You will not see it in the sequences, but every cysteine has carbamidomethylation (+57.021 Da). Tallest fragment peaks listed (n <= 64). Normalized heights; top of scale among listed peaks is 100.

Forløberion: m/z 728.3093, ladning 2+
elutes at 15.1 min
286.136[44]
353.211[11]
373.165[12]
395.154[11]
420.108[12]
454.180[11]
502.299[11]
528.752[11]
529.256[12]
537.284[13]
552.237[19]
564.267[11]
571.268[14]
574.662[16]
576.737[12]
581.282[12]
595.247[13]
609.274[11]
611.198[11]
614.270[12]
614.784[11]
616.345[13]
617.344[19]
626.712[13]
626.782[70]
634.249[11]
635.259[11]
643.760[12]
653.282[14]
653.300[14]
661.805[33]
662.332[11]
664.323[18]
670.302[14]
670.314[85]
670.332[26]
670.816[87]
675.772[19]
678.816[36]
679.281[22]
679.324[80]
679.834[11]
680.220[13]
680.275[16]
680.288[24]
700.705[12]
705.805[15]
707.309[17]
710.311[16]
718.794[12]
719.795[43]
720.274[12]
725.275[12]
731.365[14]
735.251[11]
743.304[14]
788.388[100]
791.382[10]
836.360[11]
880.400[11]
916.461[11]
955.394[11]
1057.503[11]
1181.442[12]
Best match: IGDSS(ph)QGDNNLQK
Confidence in the match: 70%
Not ruled out: IGDS(ph)SQGDNNLQK (confidence 25%)
Source protein: Ubiquitin-protein ligase E3A (UBE3A, Q05086); Species: Homo sapiens
Fragment assignments (best match): 502.299 y4; 616.345 y5; 731.365 y6; 788.388 y7; 916.461 y8; 286.136 b3; 373.165 b4; 1181.442 b11; 576.737 y10-H2O 2+; 634.249 y11-H2O 2+; 679.324 precursor-H3PO4 2+; 719.795 precursor-NH3 2+

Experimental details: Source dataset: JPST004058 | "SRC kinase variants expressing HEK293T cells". Organism: Homo sapiens. Recorded for this sample: strain: HEK293T; material: cell lysate; extract: TiO2 phosphopeptide enrichment. Proteins were digested with trypsin.